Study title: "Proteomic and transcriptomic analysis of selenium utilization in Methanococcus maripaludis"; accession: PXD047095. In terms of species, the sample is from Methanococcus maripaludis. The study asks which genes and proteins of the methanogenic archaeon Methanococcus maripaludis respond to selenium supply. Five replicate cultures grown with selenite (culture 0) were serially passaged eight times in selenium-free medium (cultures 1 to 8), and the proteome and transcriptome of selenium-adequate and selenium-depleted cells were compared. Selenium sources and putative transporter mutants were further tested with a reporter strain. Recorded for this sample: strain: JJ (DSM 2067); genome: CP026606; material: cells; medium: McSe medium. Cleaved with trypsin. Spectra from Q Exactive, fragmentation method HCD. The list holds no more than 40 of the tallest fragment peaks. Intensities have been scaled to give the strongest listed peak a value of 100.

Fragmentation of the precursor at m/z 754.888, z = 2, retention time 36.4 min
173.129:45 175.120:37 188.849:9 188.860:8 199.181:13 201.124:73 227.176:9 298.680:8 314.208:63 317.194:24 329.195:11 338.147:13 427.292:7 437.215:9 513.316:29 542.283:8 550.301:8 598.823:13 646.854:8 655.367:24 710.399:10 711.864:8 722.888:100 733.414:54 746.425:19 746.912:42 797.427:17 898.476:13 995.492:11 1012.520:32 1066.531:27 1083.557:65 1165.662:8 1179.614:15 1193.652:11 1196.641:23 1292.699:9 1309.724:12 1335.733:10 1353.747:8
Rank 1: unassigned
Measured neutral mass: 1507.761 Da